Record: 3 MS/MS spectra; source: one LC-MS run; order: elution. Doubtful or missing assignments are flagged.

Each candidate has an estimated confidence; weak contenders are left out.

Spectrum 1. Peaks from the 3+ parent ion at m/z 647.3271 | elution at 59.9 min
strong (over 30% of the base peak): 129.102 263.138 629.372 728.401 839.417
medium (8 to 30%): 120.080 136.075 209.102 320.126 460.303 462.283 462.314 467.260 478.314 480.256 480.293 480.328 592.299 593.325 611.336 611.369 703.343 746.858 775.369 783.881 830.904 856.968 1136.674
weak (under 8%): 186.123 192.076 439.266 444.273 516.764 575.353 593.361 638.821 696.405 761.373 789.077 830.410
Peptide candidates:
- REERQSVFPFESGKPF 0.90
Fragment ions: 120.08 -> imm F, 263.14 -> y2, 516.76 -> b8^2, 638.82 -> b10^2, 703.34 -> b11^2, 746.86 -> b12^2, 775.37 -> b13^2, 830.41 -> b14-H2O^2, 830.90 -> b14-NH3^2, 839.42 -> b14^2

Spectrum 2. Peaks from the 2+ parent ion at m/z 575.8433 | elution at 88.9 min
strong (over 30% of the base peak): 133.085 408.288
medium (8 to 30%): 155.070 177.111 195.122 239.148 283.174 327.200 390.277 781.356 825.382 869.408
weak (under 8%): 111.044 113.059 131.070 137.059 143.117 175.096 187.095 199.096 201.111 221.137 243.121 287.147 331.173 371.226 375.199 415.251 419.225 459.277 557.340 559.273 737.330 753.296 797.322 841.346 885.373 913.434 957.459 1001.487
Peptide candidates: not identified

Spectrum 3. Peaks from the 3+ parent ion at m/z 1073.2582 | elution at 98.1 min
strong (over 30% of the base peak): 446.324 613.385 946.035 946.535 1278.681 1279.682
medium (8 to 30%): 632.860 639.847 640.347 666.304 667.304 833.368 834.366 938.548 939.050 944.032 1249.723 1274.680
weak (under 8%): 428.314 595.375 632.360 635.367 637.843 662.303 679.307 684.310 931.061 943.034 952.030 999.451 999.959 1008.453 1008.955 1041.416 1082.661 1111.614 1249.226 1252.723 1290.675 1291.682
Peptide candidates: no confident match

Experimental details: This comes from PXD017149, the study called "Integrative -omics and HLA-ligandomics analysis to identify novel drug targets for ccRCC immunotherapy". The specimen is from Homo sapiens. Conditions of this sample: material: tumor tissue; clinical group: clear cell renal cell carcinoma; extract: HLA class II peptides (Tü39 and L243 immunoprecipitation). No protease step here; the peptides were measured undigested. Fragmentation: HCD; instrument: LTQ Orbitrap.